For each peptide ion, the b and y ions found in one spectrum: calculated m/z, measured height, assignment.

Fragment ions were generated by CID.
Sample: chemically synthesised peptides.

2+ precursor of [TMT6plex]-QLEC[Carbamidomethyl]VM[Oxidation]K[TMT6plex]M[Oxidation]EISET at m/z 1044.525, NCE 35
- 358.229 11.7 "b1"
- 471.313 9.1 "b2"
- 600.355 24.7 "b3"
- 682.378 10.4 "b7^2+"
- 725.302 2.6 "y6"
- 755.895 22.1 "b8^2+"
- 760.386 13.0 "b4"
- 820.417 41.6 "b9^2+"
- 859.455 19.5 "b5"
- 876.959 57.1 "b10^2+"
- 920.475 49.3 "b11^2+"
- 984.996 100.0 "b12^2+"
- 1006.490 10.4 "b6"
- 1082.560 6.5 "y7"
- 1229.595 10.4 "y8"
- 1328.664 2.6 "y9"
- 1363.748 3.9 "b7"
- 1488.695 7.8 "y10"
- 1617.737 5.2 "y11"
- 1730.821 6.5 "y12"

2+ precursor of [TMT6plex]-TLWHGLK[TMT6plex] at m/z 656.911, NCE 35
- 331.218 31.0 "b1"
- 342.224 7.0 "y4^2+"
- 376.276 39.0 "y1"
- 384.224 2.0 "b4^2+"
- 412.734 1.0 "b5^2+"
- 444.302 48.0 "b2"
- 469.276 4.0 "b6^2+"
- 489.360 20.0 "y2"
- 491.805 7.0 "y6^2+"
- 546.381 100.0 "y3"
- 630.381 63.0 "b3"
- 683.440 83.0 "y4"
- 767.440 44.0 "b4"
- 824.462 15.0 "b5"
- 869.519 55.0 "y5"
- 937.546 21.0 "b6"
- 982.604 26.0 "y6"

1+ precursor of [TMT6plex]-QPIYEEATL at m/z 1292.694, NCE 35
- 358.229 2.0 "b1"
- 455.282 3.0 "b2"
- 568.366 22.0 "b3"
- 725.335 1.0 "y6"
- 731.429 26.0 "b4"
- 860.472 55.0 "b5"
- 935.472 24.0 "y8"
- 989.514 88.0 "b6"
- 1060.551 100.0 "b7"
- 1161.599 86.0 "b8"

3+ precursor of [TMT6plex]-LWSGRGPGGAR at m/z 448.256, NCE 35
- 152.092 1.4 "y3^2+"
- 175.119 23.0 "y1"
- 180.603 1.4 "y4^2+"
- 229.130 20.3 "y5^2+"
- 246.156 2.7 "y2"
- 257.640 9.5 "y6^2+"
- 303.178 6.8 "y3"
- 335.691 2.7 "y7^2+"
- 343.254 24.3 "b1"
- 360.199 31.1 "y4"
- 364.202 6.8 "y8^2+"
- 407.718 9.5 "y9^2+"
- 415.248 100.0 "b5^2+"
- 443.758 5.4 "b6^2+"
- 457.252 40.6 "y5"
- 492.285 9.5 "b7^2+"
- 500.757 51.4 "y10^2+"
- 514.273 85.2 "y6"
- 520.796 33.8 "b8^2+"
- 529.334 25.7 "b2"
- 549.306 43.2 "b9^2+"
- 584.825 90.5 "b10^2+"
- 616.366 20.3 "b3"
- 670.374 1.4 "y7"
- 673.387 18.9 "b4"

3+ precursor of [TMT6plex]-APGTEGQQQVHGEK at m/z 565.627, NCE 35
- 276.155 4.5 "y2"
- 301.207 24.2 "b1"
- 333.177 54.5 "y3"
- 349.185 6.1 "y6^2+"
- 398.260 4.5 "b2"
- 413.214 13.6 "y7^2+"
- 455.282 16.7 "b3"
- 470.236 69.7 "y4"
- 477.244 7.6 "y8^2+"
- 505.754 66.7 "y9^2+"
- 569.304 1.5 "y5"
- 620.799 60.6 "y11^2+"
- 681.852 89.4 "b11^2+"
- 685.372 100.0 "b5"
- 697.363 47.0 "y6"
- 710.363 33.3 "b12^2+"
- 742.393 12.1 "b6"
- 774.884 78.8 "b13^2+"
- 825.421 33.3 "y7"
- 870.452 24.2 "b7"
- 953.480 3.0 "y8"
- 998.510 1.5 "b8"
- 1010.501 3.0 "y9"
- 1126.569 1.5 "b9"
- 1225.637 6.1 "b10"

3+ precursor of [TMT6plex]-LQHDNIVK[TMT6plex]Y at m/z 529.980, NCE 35
- 304.690 6.1 "b3^2+"
- 343.254 3.0 "b1"
- 362.203 25.8 "b4^2+"
- 419.224 100.0 "b5^2+"
- 471.313 9.1 "b2"
- 475.766 90.9 "b6^2+"
- 539.339 53.0 "y2"
- 608.372 7.6 "b3"
- 638.407 74.2 "y3"
- 723.399 4.5 "b4"
- 751.492 12.1 "y4"
- 865.534 9.1 "y5"
- 980.561 1.5 "y6"

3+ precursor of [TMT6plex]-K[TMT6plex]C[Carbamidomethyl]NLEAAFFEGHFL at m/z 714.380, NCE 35
- 279.170 2.0 "y2"
- 416.229 2.0 "y3"
- 431.254 3.0 "b3^2+"
- 473.251 4.0 "y4"
- 487.797 2.0 "b4^2+"
- 552.318 11.0 "b5^2+"
- 584.277 3.0 "y10^2+"
- 587.428 7.0 "b1"
- 602.293 2.0 "y5"
- 623.355 25.0 "b7^2+"
- 696.889 34.0 "b8^2+"
- 697.841 6.0 "y12^2+"
- 749.362 1.0 "y6"
- 770.423 24.0 "b9^2+"
- 834.945 49.0 "b10^2+"
- 863.455 100.0 "b11^2+"
- 896.430 1.0 "y7"
- 931.985 10.0 "b12^2+"
- 1038.504 1.0 "y9"
- 1245.703 1.0 "b7"